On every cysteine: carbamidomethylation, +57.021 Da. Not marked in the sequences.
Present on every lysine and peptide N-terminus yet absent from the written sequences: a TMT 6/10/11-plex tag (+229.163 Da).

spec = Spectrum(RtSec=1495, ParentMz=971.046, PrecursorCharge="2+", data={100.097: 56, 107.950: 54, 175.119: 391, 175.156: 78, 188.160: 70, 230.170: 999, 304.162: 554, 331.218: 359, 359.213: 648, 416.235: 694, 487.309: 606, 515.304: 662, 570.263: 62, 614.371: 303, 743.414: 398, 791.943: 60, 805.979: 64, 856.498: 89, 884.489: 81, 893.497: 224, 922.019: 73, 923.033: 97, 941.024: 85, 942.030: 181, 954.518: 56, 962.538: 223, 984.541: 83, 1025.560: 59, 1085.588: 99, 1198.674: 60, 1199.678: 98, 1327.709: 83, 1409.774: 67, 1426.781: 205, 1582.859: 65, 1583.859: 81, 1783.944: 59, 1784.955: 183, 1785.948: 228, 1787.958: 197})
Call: EGVVEITGKHEER (99%)
Monoisotopic mass: 1940.0733 Da
Explained intensity: 75%
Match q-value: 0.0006
From protein: Heat shock protein beta-1 (Hspb1, P14602)
Protein positions: 119-131
Protein's organism: Mus musculus
Precursor neutral mass: 1940.077 Da
Ion assignments:
175.119,y1+
230.170,tag ion
304.162,y2+
331.218,a1+
359.213,b1+
416.235,b2+
487.309,a3+
515.304,b3+
570.263,y4+
614.371,b4+
743.414,b5+
791.943,y12++
856.498,b6+
962.538,precursor-NH3++
984.541,y6+
1085.588,y7+
1198.674,y8+
1327.709,y9+
1426.781,y10+

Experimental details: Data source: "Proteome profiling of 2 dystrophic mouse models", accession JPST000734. Material from Mus musculus was analysed. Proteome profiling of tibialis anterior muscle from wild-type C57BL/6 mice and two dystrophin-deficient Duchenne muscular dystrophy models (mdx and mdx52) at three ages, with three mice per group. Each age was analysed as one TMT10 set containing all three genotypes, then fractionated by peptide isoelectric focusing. Sample conditions: strain: C57BL/6 background; material: tibialis anterior muscle; health: mixed: healthy and Duchenne muscular dystrophy models; time: 16 weeks of age; multiplexed genotypes: wild type, mdx, mdx52 (3 mice each); fraction: IEF fraction 72. enzyme=trypsin. Mass spectrometer Q Exactive, fragmentation HCD.